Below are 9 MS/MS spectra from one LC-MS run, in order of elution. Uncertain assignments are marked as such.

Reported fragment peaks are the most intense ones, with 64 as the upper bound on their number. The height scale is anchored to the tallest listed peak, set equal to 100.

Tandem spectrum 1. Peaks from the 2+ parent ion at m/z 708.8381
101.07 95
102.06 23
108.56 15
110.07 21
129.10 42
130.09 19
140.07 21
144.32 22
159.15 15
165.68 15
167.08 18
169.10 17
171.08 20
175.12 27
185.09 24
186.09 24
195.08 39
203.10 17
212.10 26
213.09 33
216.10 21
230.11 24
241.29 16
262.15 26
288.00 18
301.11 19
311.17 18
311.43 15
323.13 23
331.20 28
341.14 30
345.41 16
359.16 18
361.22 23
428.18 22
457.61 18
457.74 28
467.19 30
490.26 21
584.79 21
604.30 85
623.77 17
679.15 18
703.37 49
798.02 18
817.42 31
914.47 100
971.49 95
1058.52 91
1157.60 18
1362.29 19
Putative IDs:
#1 ETQSGPNVNEVSR: near certain
Chemical formula: C56H93N19O24 | Neutral mass: 1415.662 Da
Peak assignments:
y8	914.47
y9	971.49
imm(Q)	101.07
y10	1058.52
y5	604.30
y6	703.37
b2-H2O	213.09
y7	817.42
b3-H2O	341.14
y8 2+	457.74
y1	175.12
y2	262.15
int PN	212.10
int TQ	230.11
a1	102.06
y3	361.22
b4-H2O	428.18
int QS	216.10
y4	490.26
y11-H2O 2+	584.79
int PNV	311.17
b3	359.16
a2	203.10

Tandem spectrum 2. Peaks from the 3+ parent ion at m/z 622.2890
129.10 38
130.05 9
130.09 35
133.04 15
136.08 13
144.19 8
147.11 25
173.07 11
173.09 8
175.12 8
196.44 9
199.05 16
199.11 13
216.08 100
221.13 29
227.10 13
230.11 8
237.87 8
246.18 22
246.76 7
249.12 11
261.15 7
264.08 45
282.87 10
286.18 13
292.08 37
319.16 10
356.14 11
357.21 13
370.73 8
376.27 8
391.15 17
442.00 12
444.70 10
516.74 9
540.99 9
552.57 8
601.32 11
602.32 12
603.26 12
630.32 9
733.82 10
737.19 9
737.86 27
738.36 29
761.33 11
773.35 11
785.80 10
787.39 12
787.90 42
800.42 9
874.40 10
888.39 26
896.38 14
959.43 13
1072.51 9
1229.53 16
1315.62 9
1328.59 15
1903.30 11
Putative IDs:
#1 C(+57.02)MVSQATRNDTPEEVK: very likely
Chemical formula: C74H125N23O29S2 | Neutral mass: 1863.845 Da
Peak assignments:
a2	264.08
y1-H2O	129.10
b2	292.08
y1-NH3	130.09
y13 2+ 13C	738.36
y13 2+	737.86
y1	147.11
y2	246.18
b3	391.15
a1	133.04
y3-H2O	357.21
y14 2+	787.39
y5	601.32
int PEE	356.14
y11 2+	630.32

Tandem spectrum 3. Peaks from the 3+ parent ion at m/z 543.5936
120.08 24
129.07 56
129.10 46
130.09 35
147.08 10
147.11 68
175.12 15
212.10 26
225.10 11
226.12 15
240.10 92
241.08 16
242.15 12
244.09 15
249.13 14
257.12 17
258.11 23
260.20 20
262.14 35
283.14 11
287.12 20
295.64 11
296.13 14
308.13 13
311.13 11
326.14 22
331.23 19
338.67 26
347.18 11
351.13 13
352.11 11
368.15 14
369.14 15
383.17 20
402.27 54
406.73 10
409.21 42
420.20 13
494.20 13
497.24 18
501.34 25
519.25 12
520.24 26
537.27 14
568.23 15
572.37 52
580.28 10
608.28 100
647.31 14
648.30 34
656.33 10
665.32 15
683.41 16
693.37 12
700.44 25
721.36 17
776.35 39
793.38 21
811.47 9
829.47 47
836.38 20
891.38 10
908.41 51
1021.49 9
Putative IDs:
#1 TSHGPQIDQQQFDK: near certain
Chemical formula: C69H105N21O25 | Neutral mass: 1627.759 Da
Peak assignments:
b6	608.28
y1	147.11
y7	908.41
y1-H2O	129.10
y3	409.21
y6-NH3	776.35
y1-NH3	130.09
y2	262.14
y5-NH3	648.30
y4-NH3	520.24
imm(F)	120.08
b3	326.14
y6	793.38
b8	836.38
b4	383.17
int QQ	257.12
b7	721.36
y5	665.32
int PQ	226.12
int DQ	244.09
b6-NH3 2+	296.13
y5-H2O	647.31
y4	537.27
b3-H2O	308.13
int HGPQ	420.20
int QI	242.15
a7	693.37
y4-H2O	519.25
int GPQ	283.14
int SH	225.10
b6-H2O 2+	295.64
a6	580.28
y7-NH3	891.38
y8	1021.49
Probably co-isolated: EQEQAVAALK (2+, m/z 543.79): b2 258.11, y2 260.20, y3 331.23, y4 402.27, y5 501.34, y6 572.37, y7 700.44, y8 829.47

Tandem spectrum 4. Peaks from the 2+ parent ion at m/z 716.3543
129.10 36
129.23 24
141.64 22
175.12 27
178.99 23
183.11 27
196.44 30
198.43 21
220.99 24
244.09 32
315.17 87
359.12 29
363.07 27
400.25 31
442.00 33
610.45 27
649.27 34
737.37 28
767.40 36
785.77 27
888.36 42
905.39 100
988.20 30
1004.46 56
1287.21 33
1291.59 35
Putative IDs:
#1 LSNLVQQQAC(+57.02)DR: very likely
Chemical formula: C57H98N20O21S | Neutral mass: 1430.694 Da
Peak assignments:
y7	905.39
b3	315.17
y8	1004.46
y7-NH3	888.36
y5	649.27
y1	175.12
b2-H2O	183.11

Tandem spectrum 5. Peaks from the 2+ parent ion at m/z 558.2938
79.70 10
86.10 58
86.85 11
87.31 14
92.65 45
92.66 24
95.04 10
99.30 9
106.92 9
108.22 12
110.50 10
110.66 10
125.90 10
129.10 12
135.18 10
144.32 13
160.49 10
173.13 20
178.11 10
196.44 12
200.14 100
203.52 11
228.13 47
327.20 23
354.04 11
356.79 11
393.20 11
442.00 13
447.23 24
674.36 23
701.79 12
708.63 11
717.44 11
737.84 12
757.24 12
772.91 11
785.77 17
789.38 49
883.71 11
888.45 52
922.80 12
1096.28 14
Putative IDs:
#1 NLVDNISGQR: very likely
Chemical formula: C45H78N16O17 | Neutral mass: 1114.573 Da
Peak assignments:
a2	200.14
imm(L/I)	86.10
y8	888.45
y7	789.38
b2	228.13
y4	447.23
b3	327.20
y6	674.36

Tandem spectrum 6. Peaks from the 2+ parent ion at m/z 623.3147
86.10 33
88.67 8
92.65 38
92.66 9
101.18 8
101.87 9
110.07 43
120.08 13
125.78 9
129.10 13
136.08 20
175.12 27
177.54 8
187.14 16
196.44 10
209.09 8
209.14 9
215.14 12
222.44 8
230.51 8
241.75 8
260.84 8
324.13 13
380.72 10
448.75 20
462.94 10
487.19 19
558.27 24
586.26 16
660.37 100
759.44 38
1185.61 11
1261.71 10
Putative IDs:
#1 YGEHVGLLSDR: very likely
Chemical formula: C54H84N16O18 | Neutral mass: 1244.615 Da
Peak assignments:
y6	660.37
imm(H)	110.07
y7	759.44
imm(L/I)	86.10
y1	175.12
a5	558.27
y8 2+	448.75
imm(Y)	136.08
b4	487.19
b5	586.26
int GEH	324.13

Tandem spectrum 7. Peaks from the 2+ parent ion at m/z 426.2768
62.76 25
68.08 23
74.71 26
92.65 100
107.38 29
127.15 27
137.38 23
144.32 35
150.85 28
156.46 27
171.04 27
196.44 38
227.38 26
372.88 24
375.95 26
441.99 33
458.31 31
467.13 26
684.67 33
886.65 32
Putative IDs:
#1 KAPPLVAR: toss-up
Neutral mass: 850.539 Da
Peak assignments:
y4	458.31

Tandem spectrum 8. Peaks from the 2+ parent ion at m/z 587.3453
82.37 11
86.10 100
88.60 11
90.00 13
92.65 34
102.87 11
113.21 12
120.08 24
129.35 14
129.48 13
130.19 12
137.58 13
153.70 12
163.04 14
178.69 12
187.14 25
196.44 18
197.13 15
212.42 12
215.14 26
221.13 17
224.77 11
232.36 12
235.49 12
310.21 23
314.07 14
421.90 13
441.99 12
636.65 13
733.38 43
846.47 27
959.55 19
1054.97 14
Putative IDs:
#1 LTLLTSELQR: very likely
Chemical formula: C51H92N14O17 | Neutral mass: 1172.676 Da
Peak assignments:
imm(L/I)	86.10
y6	733.38
y7	846.47
b2	215.14
a2	187.14
b3-H2O	310.21
y8	959.55
b2-H2O	197.13

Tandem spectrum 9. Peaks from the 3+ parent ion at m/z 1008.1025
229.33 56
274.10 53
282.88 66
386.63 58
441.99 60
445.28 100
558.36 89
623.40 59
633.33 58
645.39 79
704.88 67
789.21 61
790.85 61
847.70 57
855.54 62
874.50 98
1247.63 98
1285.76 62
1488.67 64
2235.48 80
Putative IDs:
#1 VDQC(+57.02)SGSTGC(+57.02)FDTC(+57.02)SLNC(+57.02)VTQSLGALGK: toss-up
Neutral mass: 3021.286 Da
Peak assignments:
y5	445.28
y12	1247.63
y9	874.50
y6	558.36
y7	645.39

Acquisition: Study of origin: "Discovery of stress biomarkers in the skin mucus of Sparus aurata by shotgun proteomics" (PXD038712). Species of origin: Sparus aurata. Sample details: material: skin mucus; treatment: hypoxia. For digestion, trypsin was used. Instrument = Q Exactive.